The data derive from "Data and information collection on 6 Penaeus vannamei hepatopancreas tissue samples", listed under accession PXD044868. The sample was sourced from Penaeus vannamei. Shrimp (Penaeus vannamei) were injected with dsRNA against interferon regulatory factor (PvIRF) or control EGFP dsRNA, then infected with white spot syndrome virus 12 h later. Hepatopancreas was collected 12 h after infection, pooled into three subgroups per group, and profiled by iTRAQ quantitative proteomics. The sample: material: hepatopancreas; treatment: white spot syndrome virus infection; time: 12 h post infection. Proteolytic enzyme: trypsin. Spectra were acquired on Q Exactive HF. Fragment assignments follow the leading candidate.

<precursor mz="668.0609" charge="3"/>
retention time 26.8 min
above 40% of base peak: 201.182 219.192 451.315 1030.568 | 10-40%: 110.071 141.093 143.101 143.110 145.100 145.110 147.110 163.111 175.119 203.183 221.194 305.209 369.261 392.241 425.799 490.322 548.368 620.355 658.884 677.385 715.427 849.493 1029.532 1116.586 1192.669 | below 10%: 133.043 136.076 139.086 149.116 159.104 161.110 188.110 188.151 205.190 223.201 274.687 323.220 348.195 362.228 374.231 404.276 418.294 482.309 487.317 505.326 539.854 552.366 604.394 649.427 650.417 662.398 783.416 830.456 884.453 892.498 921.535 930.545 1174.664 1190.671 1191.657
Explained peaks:
  451.315 y(1) +K(itraq8)
  548.368 y(2) +P
  274.687 y(2) 2+
  369.261 b(1) 2+ +(itraq8)-K(itraq8)
  425.799 b(2) 2+ +I
  490.322 b(3) 2+ +E
  539.854 b(4) 2+ +V
  677.385 b(6) 2+ +C(cam)D
  133.043 immonium C(cam)
  305.209 intact tag
Putative peptide: (itraq8)-K(itraq8)IEVC(cam)DTPK(itraq8)
Certainty: 0.99
Precursor mass error: -4.4 ppm
Intensity explained: 21%
Cleavages seen: 7 of 8
Source protein: Sm domain-containing protein (C7M84_004635, A0A3R7N438)
Residues: 74-82
Species: Penaeus vannamei
Observed mass: 2001.161 Da
Residues whose order the peaks leave open: C5-D6